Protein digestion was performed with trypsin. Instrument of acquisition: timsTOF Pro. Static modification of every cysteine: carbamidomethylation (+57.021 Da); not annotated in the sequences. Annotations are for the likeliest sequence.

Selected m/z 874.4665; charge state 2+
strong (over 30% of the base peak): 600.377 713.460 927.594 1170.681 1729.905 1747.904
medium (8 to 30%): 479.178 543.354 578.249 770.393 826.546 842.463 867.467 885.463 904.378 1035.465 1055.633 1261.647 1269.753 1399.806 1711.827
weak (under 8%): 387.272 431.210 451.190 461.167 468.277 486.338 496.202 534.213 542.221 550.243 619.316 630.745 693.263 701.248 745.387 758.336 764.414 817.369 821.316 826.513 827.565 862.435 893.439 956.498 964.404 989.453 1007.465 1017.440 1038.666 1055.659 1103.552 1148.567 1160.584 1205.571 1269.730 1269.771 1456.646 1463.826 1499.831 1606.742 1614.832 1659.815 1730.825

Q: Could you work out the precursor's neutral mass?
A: M = (m/z − 1.00728) × 2 = 1746.918 Da.

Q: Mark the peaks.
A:
y3: 387.272
y4: 486.338
y5: 543.354
y6: 600.377
y7: 713.460
y8: 826.546
y9: 927.594
y10: 1055.659
y11: 1170.681
y12: 1269.753
y14: 1499.831
b4: 479.178
b5: 578.249
b6: 693.263
b9: 1035.465
b10: 1148.567
b11: 1205.571
b4-18: 461.167
b8-18: 904.378
b9-18: 1017.440
a9: 1007.465
prec-64(2+): 842.463
TTEV internal: 431.210

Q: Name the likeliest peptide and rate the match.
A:
1) M(+15.99)TTEVDQTILGGVVIR (near certain)

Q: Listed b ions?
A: b4, b5, b6, b9, b10 and b11.

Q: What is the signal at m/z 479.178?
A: The peak at m/z 479.178 belongs to b4, i.e. the first 4 residues (MTTE), charge 1+.